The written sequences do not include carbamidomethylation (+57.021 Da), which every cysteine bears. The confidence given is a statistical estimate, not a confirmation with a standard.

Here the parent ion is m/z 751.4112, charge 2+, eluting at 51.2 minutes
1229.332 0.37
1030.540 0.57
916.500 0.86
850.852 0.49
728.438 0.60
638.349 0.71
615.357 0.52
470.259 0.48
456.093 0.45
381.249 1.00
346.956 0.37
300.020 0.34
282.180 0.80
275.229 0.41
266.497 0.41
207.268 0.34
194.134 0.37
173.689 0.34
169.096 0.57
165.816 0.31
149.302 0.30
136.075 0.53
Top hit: LSSALNGMLAQIQR
Match confidence: 90%
Calculated monoisotopic mass: 1500.8082 Da
Explained intensity: 23%
Bonds covered: 4 of 13
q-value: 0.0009
Neutral mass: 1500.808 Da
Order not fixed by the main ion series: L1-L5, G7-M8, A10-R14
Annotated peaks:
1229.332 0.37 <none>
1030.540 0.57 <y9+>
916.500 0.86 <y8+>
850.852 0.49 <none>
728.438 0.60 <y6+>
638.349 0.71 <none>
615.357 0.52 <y5+>
470.259 0.48 <none>
456.093 0.45 <none>
381.249 1.00 <none>
346.956 0.37 <none>
300.020 0.34 <none>
282.180 0.80 <none>
275.229 0.41 <none>
266.497 0.41 <none>
207.268 0.34 <none>
194.134 0.37 <none>
173.689 0.34 <none>
169.096 0.57 <none>
165.816 0.31 <none>
149.302 0.30 <none>
136.075 0.53 <none>

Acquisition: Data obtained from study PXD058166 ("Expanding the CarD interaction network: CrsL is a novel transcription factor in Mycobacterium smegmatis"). Organism: Mycolicibacterium smegmatis. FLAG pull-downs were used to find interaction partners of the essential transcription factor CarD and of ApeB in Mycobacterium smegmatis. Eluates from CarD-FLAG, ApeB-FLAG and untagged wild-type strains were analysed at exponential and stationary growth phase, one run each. Recorded for this sample: material: cells; genotype: CarD-FLAG; treatment: anhydrotetracycline induction; dose: 1 ng/mL anhydrotetracycline; time: stationary phase (24 h); medium: Middlebrook 7H9 with 0.2% glycerol and 0.05% Tween 80; extract: anti-FLAG immunoprecipitation eluate. Cleavage enzyme: trypsin. For these measurements the instrument was Orbitrap Fusion Lumos and fragmentation was done by HCD.